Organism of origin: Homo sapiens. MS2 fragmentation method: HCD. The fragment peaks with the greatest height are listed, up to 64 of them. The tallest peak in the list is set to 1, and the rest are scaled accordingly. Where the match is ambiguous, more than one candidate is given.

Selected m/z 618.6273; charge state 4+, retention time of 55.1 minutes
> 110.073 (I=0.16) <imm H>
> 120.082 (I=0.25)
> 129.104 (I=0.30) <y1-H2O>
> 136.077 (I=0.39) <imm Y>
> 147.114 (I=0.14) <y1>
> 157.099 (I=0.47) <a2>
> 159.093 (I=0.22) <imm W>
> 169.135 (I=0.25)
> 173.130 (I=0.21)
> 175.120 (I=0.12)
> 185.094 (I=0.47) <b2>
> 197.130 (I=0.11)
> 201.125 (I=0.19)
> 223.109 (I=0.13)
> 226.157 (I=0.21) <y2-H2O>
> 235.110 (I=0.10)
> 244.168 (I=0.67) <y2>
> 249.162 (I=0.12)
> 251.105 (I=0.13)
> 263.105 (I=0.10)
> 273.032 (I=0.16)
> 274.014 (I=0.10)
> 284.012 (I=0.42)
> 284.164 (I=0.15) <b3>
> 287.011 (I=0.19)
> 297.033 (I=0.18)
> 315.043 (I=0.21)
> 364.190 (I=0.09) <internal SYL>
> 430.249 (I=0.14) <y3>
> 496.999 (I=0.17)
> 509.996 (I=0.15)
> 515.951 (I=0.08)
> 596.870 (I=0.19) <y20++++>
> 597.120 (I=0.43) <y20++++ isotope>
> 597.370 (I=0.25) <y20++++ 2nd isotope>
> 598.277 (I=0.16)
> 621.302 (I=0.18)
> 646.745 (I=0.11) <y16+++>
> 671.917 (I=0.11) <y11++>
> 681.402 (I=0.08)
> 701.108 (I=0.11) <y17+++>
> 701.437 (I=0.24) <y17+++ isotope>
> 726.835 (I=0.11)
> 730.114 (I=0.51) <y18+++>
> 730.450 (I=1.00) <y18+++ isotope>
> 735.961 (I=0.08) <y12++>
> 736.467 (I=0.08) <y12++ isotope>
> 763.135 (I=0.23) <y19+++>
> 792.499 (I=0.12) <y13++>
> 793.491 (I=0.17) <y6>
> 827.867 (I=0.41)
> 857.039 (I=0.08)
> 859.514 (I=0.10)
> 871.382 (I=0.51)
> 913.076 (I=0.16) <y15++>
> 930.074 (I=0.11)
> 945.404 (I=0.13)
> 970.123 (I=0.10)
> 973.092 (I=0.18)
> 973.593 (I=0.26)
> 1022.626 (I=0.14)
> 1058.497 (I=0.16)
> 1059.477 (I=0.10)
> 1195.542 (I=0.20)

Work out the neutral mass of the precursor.
Neutral mass = 4 × (m/z − 1.00728) = 2470.480 Da.

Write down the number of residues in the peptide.
21 residues.

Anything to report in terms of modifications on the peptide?
No modifications to list.

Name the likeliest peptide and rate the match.
SPVSYLLQLKGKKHVLHLWPK
Probability: 99%